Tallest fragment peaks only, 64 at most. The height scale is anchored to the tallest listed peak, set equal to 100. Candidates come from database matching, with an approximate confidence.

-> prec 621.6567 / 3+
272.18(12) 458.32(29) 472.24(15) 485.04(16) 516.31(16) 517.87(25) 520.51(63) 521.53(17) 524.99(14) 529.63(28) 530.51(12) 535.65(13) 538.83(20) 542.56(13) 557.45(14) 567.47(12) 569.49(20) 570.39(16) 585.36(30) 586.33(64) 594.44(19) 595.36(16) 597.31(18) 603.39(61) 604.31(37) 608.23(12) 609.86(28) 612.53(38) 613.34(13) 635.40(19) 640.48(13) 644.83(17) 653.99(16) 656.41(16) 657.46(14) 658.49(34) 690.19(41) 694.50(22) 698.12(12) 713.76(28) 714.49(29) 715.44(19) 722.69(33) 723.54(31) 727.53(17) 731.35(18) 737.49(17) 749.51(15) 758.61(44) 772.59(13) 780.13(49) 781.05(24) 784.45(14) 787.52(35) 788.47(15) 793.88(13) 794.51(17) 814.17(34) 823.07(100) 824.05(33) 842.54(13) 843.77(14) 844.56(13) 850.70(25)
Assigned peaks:
458.32  y4
557.45  y5 +V
658.49  y6 +T
787.52  y7 +E
722.69  y12^2
758.61  y13^2 +A
823.07  y14^2 +E
538.83  b9^2
603.39  b10^2 +E
653.99  b11^2 +T
640.48  y6-H2O
788.47  y7 13C
Peptide matches: {"AFEAWRDSLETVPTIK": "probable, 90%"}
Chemical formula: C85H131N21O26; Precursor error: -4.9 ppm; Explained intensity: 27%; Bond coverage: 7 of 15; Source protein: Glutamyl-tRNA reductase (HemA, Q9FPR7); Species: Chlamydomonas reinhardtii; Residues the ladder does not order: A1-F2, W5-L9, P13-K16

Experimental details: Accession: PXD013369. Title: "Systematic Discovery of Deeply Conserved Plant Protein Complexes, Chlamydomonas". Origin (species): Chlamydomonas reinhardtii. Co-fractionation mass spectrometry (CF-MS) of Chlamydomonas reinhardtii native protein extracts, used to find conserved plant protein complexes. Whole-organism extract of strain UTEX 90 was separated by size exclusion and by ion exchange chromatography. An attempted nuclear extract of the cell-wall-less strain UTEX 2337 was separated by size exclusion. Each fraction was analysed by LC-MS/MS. Native lysis (liquid N2 grinding, freeze-thaw, NP40 buffer, sonication) or CelLytic PN nuclear extraction; SEC (BioSep-SEC-s4000) or mixed-bed ion exchange (PolyWAX-PolyWAX-PolyCAT); trypsin digestion (SP3 or in solution); C18 desalting; 75 min topspeed CID LC-MS/MS on Orbitrap Fusion or Fusion Lumos. The protein sample was treated with trypsin for digestion. Fragment m/z values are accurate only to about 0.5.